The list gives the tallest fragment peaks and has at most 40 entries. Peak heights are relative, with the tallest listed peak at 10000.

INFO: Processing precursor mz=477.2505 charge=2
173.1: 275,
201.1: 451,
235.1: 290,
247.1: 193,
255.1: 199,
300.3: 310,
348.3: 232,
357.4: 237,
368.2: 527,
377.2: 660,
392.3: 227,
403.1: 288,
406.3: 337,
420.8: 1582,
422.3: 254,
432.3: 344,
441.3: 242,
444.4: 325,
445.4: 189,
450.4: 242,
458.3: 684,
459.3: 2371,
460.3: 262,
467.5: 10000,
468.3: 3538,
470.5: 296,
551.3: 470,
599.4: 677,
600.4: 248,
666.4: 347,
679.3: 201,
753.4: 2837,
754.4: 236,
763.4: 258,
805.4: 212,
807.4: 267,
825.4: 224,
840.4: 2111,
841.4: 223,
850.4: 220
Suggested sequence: ISSDEFKK
Probability correct: 0.99
Mods: none
Molecular formula: C42H68N10O15
Theoretical neutral mass: 952.4866 Da
Precursor error: -0.1 ppm
Explained intensity: 31%
Bond coverage: 7 of 7
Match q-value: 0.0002
Species: Clostridioides difficile
Residues whose order the peaks leave open: none
Ion assignments: 753.4 -> y6, 840.4 -> y7, 420.8 -> y7++, 377.2 -> y6++, 551.3 -> y4, 201.1 -> b2, 666.4 -> y5, 403.1 -> b4, 173.1 -> a2, 807.4 -> b7, 422.3 -> y3, 754.4 -> y6 iso1, 841.4 -> y7 iso1, 679.3 -> b6

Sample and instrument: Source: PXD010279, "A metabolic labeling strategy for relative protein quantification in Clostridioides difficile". organism=Clostridioides difficile 630. The sample: strain: 630Δerm; material: cells; extract: cytosolic protein fraction; medium: brain heart infusion (BHI) complex medium; time: late exponential phase; internal standard: 15N-labelled cells grown on 15N-CDCM. Proteolysis was carried out with trypsin. Peptides were fragmented with CID and the spectra were recorded on LTQ Orbitrap Velos. Low-resolution MS/MS; allow 0.5 m/z on fragment masses.